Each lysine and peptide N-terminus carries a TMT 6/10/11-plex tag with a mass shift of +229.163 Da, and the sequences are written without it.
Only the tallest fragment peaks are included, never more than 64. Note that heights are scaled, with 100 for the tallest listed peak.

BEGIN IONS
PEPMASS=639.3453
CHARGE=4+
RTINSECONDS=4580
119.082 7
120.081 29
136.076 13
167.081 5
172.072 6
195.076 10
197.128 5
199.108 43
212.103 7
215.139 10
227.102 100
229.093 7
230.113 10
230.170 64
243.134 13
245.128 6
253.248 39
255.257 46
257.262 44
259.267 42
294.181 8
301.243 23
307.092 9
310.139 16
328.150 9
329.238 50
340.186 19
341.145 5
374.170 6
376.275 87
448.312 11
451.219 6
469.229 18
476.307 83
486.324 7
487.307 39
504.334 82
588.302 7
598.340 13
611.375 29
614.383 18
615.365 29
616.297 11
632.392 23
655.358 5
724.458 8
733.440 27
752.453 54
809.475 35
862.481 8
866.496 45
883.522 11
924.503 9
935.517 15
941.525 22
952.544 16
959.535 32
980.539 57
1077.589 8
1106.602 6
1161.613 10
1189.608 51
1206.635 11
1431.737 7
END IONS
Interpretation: VFYLGGNPEIEFPETQQK
Chance of being right: 99%
Not ruled out: none
Theoretical neutral mass: 2553.3521 Da
Share of listed intensity explained: 81%
Bonds covered: 15 of 17
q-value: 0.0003
Precursor neutral mass: 2553.352 Da
Residues the ladder does not order: Y3-L4, I10-E11
Fragment assignments: internal PE 227.102, y1 376.275, b2 476.307, y2 504.334, whole tag 230.170, b7 980.539, b4 752.453, b9-NH3 1189.608, b1 329.238, b6 866.496, internal PE-CO 199.108, y2-NH3 487.307, b5 809.475, y6 959.535, imm F 120.081, y3-NH3 615.365, a3 611.375, y4 733.440, y3 632.392, a1 301.243, y6-H2O 941.525, internal PEI 340.186, internal PEIE 469.229, y3-H2O 614.383, internal PET-H2O 310.139, a7 952.544, internal EI 243.134, imm Y 136.076, b9 1206.635, a2 448.312, internal PEIEF 616.297, internal TQ 230.113, internal EI-CO 215.139, internal PET 328.150, y5 862.481, b8 1077.589, a4 724.458, internal NP 212.103, b11-NH3 1431.737, internal GGN 229.093, y2-H2O 486.324, internal FP 245.128, internal EFP 374.170, y7 1106.602, internal GN 172.072, internal NPE 341.145

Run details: The origin of the sample is Lathyrus oleraceus subsp. oleraceus. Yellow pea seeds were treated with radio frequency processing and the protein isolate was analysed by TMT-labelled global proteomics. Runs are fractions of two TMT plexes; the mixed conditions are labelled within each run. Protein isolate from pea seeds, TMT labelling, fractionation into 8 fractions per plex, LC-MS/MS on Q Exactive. Recorded for this sample: material: seed protein isolate. The protease here was trypsin. For these measurements the instrument was Q Exactive.